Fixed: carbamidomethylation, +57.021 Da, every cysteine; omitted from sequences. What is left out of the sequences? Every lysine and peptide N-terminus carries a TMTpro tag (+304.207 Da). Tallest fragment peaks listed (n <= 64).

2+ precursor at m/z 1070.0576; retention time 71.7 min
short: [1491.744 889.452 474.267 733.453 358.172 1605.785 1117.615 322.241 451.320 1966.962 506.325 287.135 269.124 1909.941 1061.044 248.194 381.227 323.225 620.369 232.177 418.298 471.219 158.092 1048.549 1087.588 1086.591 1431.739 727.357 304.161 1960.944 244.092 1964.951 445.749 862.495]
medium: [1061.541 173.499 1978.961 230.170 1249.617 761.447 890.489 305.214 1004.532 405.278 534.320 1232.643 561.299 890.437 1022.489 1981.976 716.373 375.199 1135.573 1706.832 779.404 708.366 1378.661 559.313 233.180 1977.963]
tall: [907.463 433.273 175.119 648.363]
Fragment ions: 175.119 [y1+ +R], 304.161 [y2+ +E], 375.199 [y3+ +A], 474.267 [y4+ +V], 561.299 [y5+ +S], 708.366 [y6+ +F], 779.404 [y7+ +A], 907.463 [y8+ +Q], 1022.489 [y9+ +D], 1135.573 [y10+ +L], 1249.617 [y11+ +N], 1378.661 [y12+ +E], 1491.744 [y13+ +L], 1605.785 [y14+ +N], 1706.832 [y15+ +T], 433.273 [b1+ +Q], 534.320 [b2+ +T], 648.363 [b3+ +N], 761.447 [b4+ +L], 890.489 [b5+ +E], 1004.532 [b6+ +N], 1117.615 [b7+ +L], 1232.643 [b8+ +D], 1431.739 [b10+ +QA], 158.092 [y1-NH3+], 287.135 [y2-NH3+], 358.172 [y3-NH3+], 889.452 [y8-H2O+], 890.437 [y8-NH3+], 405.278 [a1+], 506.325 [a2+], 620.369 [a3+], 733.453 [a4+], 862.495 [a5+], 1061.044 [precursor-H2O++], 1061.541 [precursor-NH3++], 244.092 [internal-EN], 471.219 [internal-NLEN], 305.214 [intact tag]
Candidate: QTNLENLDQAFSVAER
How sure: firm, 99%
Modified residues: only the fixed ones; Mass error: +3.6 ppm; Explained intensity: 75%; Species: Rattus norvegicus; Precursor neutral mass: 2138.101 Da; Residues whose order the peaks leave open: none

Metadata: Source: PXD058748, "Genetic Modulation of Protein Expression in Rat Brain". The sample was sourced from Rattus norvegicus. Recorded for this sample: material: whole brain. The proteins had been digested by trypsin. Recorded with HCD fragmentation (instrument: Orbitrap Fusion).